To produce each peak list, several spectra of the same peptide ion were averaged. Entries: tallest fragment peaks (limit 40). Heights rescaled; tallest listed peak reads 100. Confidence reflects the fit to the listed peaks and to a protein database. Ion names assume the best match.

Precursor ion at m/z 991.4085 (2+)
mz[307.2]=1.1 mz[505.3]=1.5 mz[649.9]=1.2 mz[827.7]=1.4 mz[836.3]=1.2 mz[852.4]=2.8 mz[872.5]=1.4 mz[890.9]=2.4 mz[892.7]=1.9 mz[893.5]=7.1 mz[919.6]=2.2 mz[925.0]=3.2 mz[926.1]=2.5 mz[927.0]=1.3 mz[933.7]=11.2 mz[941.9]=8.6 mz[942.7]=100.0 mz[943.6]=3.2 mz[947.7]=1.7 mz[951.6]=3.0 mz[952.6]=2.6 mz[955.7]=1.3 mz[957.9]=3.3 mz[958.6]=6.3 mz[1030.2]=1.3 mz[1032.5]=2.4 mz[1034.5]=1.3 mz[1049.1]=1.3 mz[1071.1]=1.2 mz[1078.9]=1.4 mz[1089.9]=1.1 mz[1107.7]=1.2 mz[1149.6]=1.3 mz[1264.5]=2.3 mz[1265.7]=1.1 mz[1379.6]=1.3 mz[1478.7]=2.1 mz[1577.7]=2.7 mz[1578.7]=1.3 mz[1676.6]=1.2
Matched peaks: 307.2: y2+; 505.3: y4+; 852.4: b7+; 919.6: y8-H3PO4+; 941.9: y15++; 942.7: precursor-H3PO4++; 1032.5: y9-H3PO4+; 1034.5: b9-H3PO4+; 1149.6: b10-H3PO4+; 1264.5: b11-H3PO4+; 1379.6: b12-H3PO4+; 1478.7: b13-H3PO4+; 1577.7: b14-H3PO4+; 1578.7: b14-H3PO4+ isotope
Call: VLEEDHEIS[Phospho]DDDVVC[Carbamidomethyl]K [very strong, 99%]
Modifications: phosphorylation on S9 and carbamidomethylation on C15 | Molecular formula: C78H125N20O36PS | Monoisotopic mass: 1980.8024 Da | Intensity explained: 66% | Bonds covered: 4 of 15 | Order not shown by the fragments: L2-E7, I8-D12, C15-K16

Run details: The origin of the sample is Plasmodium falciparum. The fragments were produced by CID. Fragments were measured at unit resolution, so match them within 0.5 m/z.